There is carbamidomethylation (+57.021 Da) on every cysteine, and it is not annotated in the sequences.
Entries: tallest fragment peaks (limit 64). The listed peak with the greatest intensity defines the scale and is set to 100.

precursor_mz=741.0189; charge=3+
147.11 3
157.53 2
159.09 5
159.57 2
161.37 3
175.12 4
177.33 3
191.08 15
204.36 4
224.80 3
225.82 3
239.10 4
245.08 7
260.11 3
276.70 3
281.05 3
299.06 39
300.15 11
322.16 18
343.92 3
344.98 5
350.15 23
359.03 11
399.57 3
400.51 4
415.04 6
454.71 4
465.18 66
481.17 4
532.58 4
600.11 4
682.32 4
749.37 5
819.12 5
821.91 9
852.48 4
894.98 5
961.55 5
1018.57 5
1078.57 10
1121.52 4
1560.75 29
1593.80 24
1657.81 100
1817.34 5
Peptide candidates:
1. YWDVPPPGFEHITPM(ox)QYK, 90%
Elemental formula: C106H145N23O28S | Precursor mass error: -0.1 ppm | Bonds covered: 6 of 17 | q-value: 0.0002 | Protein: Splicing factor U2AF 65 kDa subunit (U2af2, P26369) | Residues: 91-108 | Species: Mus musculus | Neutral mass: 2220.035 Da | Residues the ladder does not order: Y1-W2, P6-T13, P14-Y17
Fragment assignments:
147.11 y1
159.09 imm W
322.16 a2
350.15 b2
465.18 b3
682.32 y5
1560.75 y13
1593.80 y14-CH4SO
1657.81 y14

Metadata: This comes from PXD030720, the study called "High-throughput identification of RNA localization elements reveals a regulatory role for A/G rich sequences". The origin of the sample is Mus musculus. Sample details: material: RNA pull-down eluate from differentiated neuronal cell lysate; extract: desthiobiotinylated RNA affinity purification. For digestion, trypsin was used. Instrument used: Q Exactive HF. These are deconvoluted peaks, so an ion of higher charge, the precursor included, can appear at its 1+ m/z.